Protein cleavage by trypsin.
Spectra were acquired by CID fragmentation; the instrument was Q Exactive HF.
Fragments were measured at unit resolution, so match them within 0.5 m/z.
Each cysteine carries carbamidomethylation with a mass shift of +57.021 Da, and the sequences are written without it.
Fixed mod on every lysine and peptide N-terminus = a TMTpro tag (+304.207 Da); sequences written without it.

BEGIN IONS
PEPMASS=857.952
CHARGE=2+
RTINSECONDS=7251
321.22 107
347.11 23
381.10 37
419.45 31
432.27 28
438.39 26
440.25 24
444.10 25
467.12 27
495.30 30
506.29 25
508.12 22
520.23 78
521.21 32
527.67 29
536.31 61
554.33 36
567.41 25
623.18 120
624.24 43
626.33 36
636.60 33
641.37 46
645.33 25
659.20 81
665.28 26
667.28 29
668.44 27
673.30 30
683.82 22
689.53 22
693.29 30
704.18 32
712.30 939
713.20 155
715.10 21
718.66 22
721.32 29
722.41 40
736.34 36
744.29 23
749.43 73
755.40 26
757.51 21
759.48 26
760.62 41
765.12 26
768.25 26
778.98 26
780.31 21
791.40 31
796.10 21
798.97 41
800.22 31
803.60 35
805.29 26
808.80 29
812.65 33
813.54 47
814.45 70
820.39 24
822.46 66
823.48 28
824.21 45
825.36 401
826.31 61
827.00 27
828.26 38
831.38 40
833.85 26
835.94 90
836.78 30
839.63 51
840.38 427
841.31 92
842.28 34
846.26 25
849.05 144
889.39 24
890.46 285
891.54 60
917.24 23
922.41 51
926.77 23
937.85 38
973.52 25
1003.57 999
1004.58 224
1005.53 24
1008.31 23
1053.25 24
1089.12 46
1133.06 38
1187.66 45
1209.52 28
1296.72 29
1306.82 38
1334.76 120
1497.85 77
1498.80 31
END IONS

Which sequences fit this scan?
NSPTSVLPSFYQA (secure, 99%)

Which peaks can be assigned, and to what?
381.10 (y3) | 712.30 (y6) | 825.36 (y7) | 1209.52 (y11) | 1296.72 (y12) | 506.29 (b2) | 791.40 (b5) | 890.46 (b6) | 1003.57 (b7) | 1187.66 (b9) | 1334.76 (b10) | 1497.85 (b11) | 849.05 (p-H2O 2+) | 713.20 (y6 M+1) | 826.31 (y7 M+1) | 891.54 (b6 M+1) | 1004.58 (b7 M+1) | 1498.80 (b11 M+1)

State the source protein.
Tuberin (TSC2, P49815), residues 314 to 326.

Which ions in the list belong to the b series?
b2, b5, b6, b7, b9, b10 and b11.

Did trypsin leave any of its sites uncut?
Missed sites: 0.

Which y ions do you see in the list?
y3, y6, y7, y11 and y12.